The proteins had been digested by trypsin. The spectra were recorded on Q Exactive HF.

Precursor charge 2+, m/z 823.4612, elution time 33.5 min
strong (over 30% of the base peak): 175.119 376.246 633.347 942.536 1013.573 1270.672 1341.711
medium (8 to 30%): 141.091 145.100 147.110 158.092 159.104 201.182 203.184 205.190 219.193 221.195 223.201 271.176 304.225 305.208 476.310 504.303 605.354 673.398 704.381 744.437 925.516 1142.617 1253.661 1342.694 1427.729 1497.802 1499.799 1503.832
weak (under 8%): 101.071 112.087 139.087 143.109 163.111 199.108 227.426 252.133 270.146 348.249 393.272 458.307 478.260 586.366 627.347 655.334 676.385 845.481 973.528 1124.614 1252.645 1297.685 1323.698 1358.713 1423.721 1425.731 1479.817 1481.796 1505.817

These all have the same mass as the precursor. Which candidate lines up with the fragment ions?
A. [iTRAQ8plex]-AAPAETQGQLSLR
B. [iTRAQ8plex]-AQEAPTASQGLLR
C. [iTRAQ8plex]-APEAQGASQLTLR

It's B: [iTRAQ8plex]-AQEAPTASQGLLR. Matched b and y ion counts: 7 for A, 16 for B and 6 for C.

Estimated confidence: firm, 99%
Matched peaks: imm Q 101.071, imm R-NH3 112.087, y1-NH3 158.092, y1 175.119, PT internal 199.108, APT-H2O internal 252.133, APT internal 270.146, y2-NH3 271.176, a1 348.249, b1 376.246, y4 458.307, a2 476.310, b2 504.303, y5 586.366, a3 605.354, b3 633.347, y6 673.398, b4 704.381, y7 744.437, y8 845.481, y9-NH3 925.516, y9 942.536, b7 973.528, y10 1013.573, y11-H2O 1124.614, y11 1142.617, y12-H2O 1252.645, y12-NH3 1253.661, y12 1270.672, b11-NH3 1341.711, b11 1358.713